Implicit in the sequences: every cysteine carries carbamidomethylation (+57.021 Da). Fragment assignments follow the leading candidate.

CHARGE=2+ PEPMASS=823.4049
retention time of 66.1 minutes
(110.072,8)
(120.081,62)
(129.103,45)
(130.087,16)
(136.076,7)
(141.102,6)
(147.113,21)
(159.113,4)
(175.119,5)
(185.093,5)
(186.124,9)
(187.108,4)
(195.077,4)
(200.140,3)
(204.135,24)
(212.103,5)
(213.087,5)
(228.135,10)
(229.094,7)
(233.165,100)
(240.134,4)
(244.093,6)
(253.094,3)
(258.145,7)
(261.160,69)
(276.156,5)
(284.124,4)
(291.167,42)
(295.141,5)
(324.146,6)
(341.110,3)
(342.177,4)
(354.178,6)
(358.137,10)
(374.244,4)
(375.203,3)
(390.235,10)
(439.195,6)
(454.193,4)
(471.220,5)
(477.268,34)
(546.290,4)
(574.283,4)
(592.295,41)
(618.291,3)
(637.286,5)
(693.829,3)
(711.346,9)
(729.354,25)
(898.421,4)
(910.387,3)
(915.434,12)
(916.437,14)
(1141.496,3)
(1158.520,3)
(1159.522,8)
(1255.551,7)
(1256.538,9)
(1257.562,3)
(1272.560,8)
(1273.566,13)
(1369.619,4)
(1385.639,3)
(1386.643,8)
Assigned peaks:
mz,ion
147.113,y1
204.135,y2
291.167,y3
390.235,y4
477.268,y5
592.295,y6
729.354,y7
915.434,y8
1158.520,y10
1272.560,y11
1385.639,y12
261.160,b2
374.244,b3
129.103,y1-H2O
130.087,y1-NH3
186.124,y2-H2O
187.108,y2-NH3
574.283,y6-H2O
711.346,y7-H2O
1141.496,y10-NH3
233.165,a2
200.140,internal-IN-CO
228.135,internal-IN
229.094,internal-NN
244.093,internal-NE
253.094,internal-HN(+0.98)
324.146,internal-WH
342.177,internal-INN
358.137,internal-NNE
375.203,internal-FIN
439.195,internal-HN(+0.98)SV
471.220,internal-INNE
110.072,immonium H
120.081,immonium F
Call: IFINNEWHN(+0.98)SVSGK - 99%
PTMs: deamidation on N9; Elemental formula: C74H108N20O23; Calculated mass: 1644.7896 Da; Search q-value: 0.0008; Protein: Aldehyde dehydrogenase 1A1 (Aldh1a1, P24549); Species: Mus musculus; Neutral mass: 1644.795 Da

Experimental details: Material from Mus musculus was analysed. Sample conditions: strain: C57BL/6J; material: isolated lung alveolar type 2 cells; genotype: Sftpc I73T knock-in (I73T/CreERT). The proteins underwent trypsin digestion. MS/MS on Q Exactive HF, fragmentation by HCD.